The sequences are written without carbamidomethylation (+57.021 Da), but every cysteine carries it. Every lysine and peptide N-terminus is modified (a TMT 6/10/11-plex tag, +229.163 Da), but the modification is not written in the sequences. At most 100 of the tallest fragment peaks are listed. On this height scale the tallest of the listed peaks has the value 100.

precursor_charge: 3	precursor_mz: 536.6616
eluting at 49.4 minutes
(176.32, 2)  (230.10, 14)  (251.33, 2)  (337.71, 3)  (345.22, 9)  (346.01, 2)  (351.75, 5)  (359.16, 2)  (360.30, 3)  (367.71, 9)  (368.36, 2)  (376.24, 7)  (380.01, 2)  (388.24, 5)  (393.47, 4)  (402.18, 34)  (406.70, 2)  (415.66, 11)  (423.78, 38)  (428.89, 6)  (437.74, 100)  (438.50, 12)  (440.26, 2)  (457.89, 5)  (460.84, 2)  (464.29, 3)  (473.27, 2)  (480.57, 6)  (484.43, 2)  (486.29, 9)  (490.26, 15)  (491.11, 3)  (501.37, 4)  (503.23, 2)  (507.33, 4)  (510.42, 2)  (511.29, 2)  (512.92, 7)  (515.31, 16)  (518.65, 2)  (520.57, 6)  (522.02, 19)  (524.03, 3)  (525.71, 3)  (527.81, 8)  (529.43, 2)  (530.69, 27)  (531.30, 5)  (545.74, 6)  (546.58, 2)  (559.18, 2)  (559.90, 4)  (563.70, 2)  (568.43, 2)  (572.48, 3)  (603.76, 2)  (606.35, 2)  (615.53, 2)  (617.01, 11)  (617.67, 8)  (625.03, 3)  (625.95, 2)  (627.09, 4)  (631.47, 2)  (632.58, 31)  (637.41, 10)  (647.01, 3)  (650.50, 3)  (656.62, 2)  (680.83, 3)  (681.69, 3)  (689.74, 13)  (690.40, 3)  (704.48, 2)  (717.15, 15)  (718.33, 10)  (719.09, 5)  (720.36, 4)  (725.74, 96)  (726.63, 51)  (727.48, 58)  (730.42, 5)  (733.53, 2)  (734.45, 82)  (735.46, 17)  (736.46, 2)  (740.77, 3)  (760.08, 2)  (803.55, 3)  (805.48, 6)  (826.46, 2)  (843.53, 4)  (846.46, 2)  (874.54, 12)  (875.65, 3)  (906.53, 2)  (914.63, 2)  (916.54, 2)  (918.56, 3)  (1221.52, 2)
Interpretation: DKTAPFNK
Confidence: 99%
Modifications: only the fixed ones
Elemental formula: C65[13C]12H125N14[15N]3O19
Matched intensity: 42%
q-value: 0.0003
From protein: Sperm-associated antigen 1 (SPAG1, Q07617)
Species: Homo sapiens
Measured neutral mass: 1606.963 Da
Order taken from the database: none
Fragment assignments:
376.24 → y1
490.26 → y2
637.41 → y3
734.45 → y4
367.71 → y4²⁺
805.48 → y5
906.53 → y6
632.58 → y7²⁺
345.22 → b1
351.75 → b2²⁺
803.55 → b3
402.18 → b3²⁺
874.54 → b4
437.74 → b4²⁺
486.29 → b5²⁺
559.90 → b6²⁺
617.01 → b7²⁺
530.69 → parent-H2O³⁺
491.11 → y2+i
735.46 → y4+i
875.65 → b4+i

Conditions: The sample under study is from Homo sapiens. Sample details: fraction: 18. Enzymatic digestion was performed using trypsin. How were the spectra acquired? On Orbitrap Fusion Lumos, using CID. Expect fragment mass errors of up to 0.5 m/z.